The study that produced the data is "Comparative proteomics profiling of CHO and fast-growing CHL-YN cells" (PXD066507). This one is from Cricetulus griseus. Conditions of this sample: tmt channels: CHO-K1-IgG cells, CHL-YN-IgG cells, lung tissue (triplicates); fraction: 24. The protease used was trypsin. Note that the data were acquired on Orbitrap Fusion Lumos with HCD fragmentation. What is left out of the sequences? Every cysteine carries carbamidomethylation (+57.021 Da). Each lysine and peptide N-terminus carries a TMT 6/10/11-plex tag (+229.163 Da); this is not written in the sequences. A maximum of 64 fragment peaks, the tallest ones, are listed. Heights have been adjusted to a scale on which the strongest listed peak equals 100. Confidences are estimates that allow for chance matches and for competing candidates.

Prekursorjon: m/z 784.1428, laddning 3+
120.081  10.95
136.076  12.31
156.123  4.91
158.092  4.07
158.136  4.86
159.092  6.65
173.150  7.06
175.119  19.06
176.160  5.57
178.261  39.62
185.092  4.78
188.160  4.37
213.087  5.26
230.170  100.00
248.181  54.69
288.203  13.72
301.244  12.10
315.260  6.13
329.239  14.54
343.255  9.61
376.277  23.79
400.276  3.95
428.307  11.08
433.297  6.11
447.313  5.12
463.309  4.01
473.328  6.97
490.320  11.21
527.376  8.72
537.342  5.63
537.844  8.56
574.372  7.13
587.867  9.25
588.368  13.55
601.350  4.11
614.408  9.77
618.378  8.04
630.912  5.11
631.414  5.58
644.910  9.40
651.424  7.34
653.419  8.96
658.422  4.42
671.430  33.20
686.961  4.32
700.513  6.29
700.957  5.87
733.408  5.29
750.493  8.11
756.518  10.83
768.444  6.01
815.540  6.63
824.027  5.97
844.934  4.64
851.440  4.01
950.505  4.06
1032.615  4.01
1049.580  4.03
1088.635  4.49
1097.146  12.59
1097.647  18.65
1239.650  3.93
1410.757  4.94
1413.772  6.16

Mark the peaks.
m/z 175.119: y1 +R
m/z 288.203: y2 +L
m/z 851.440: y6
m/z 950.505: y7 +V
m/z 1049.580: y8 +V
m/z 768.444: y10^2 +KE
m/z 343.255: b1 +L
m/z 700.513: b2 +K
m/z 815.540: b3 +D
m/z 651.424: b5^2 +KE
m/z 700.957: b6^2 +V
m/z 750.493: b7^2 +V
m/z 824.027: b8^2 +F
m/z 158.092: y1-17
m/z 315.260: a1
m/z 120.081: Imm-F
m/z 159.092: Imm-W
m/z 230.170: tag ion

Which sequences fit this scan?
* LKDKEVVFWTELR (confidence 0.99)

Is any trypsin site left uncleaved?
2 missed, following K2 and K4.

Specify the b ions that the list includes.
b1, b2, b3, b5, b6, b7 and b8.